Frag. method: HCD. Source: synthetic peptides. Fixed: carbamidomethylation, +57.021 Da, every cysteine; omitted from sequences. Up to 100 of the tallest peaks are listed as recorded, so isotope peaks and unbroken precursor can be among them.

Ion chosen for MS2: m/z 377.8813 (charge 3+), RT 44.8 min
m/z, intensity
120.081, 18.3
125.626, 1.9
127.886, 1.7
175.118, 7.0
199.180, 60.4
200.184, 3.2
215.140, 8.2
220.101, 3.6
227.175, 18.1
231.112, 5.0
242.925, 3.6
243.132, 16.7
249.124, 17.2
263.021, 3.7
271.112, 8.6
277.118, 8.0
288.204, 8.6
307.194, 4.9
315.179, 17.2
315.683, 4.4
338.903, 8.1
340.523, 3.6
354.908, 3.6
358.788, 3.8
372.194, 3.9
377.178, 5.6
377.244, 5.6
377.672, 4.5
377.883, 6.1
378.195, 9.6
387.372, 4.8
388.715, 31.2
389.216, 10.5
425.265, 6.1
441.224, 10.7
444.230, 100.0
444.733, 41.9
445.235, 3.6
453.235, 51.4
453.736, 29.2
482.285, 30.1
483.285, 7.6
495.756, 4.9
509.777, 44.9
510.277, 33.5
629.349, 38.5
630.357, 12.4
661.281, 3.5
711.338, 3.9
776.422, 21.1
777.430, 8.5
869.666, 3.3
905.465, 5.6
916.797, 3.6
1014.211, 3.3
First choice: LLEFFGHLR, probability 99%
Modified residues: none
Elemental formula: C55H82N14O12
Monoisotopic mass: 1130.6237 Da
Mass error: -1.4 ppm
Bonds covered: 8 of 8
Residues whose order the peaks leave open: none
Annotated peaks:
444.230 y7-H2O++
199.180 a2
453.235 y7++
509.777 y8++
444.733 y7-H2O++ iso1
629.349 y5
510.277 y8++ iso1
388.715 y6++
482.285 y4
453.736 y7++ iso1
776.422 y6
120.081 F immonium
227.175 b2
249.124 internal-EF-CO
315.179 y5++
243.132 internal-LE
630.357 y5 iso1
389.216 y6++ iso1
288.204 y2
777.430 y6 iso1
215.140 internal-LE-CO
277.118 internal-EF
483.285 y4 iso1
175.118 y1
425.265 y3
377.883 precursor+++
905.465 y7
315.683 y5++ iso1
445.235 y7-H2O++ iso2
200.184 a2 iso1